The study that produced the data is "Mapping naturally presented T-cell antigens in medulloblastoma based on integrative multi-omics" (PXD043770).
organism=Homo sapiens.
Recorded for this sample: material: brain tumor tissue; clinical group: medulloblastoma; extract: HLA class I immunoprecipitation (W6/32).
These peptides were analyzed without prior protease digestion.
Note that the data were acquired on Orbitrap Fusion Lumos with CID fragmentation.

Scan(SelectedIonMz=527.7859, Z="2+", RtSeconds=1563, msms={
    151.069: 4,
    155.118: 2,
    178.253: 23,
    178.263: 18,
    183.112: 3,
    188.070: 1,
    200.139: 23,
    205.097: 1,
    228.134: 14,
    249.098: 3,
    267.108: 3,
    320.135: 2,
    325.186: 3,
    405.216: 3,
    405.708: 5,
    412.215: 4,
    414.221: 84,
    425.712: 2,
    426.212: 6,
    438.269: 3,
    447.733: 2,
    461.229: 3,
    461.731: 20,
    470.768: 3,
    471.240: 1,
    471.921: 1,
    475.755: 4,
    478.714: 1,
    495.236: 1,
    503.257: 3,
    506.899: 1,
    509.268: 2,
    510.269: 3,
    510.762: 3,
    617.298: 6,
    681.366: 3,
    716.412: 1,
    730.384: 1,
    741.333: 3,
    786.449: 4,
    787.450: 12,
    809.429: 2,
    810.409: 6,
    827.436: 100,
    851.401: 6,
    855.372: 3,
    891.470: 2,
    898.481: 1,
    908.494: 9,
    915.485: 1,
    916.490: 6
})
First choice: NLPINGNGKQ - firm, 99%
PTMs: none
Intensity explained: 62%
Species: Homo sapiens
Observed mass: 1053.557 Da
Residues whose order the peaks leave open: G6-K9
Matched peaks: 503.26 y5 | 617.30 y6 | 730.38 y7 | 827.44 y8 | 414.22 y8(2+) | 470.77 y9(2+) | 228.13 b2 | 325.19 b3 | 438.27 b4 | 908.49 b9 | 810.41 y8-NH3 | 405.71 y8-NH3(2+) | 891.47 b9-NH3 | 200.14 a2
Probably mixed in: VTNPHSSQW [z=2] - 205.10 y1 | 412.22 b4 | 741.33 y6 | 851.40 b8 | 855.37 y7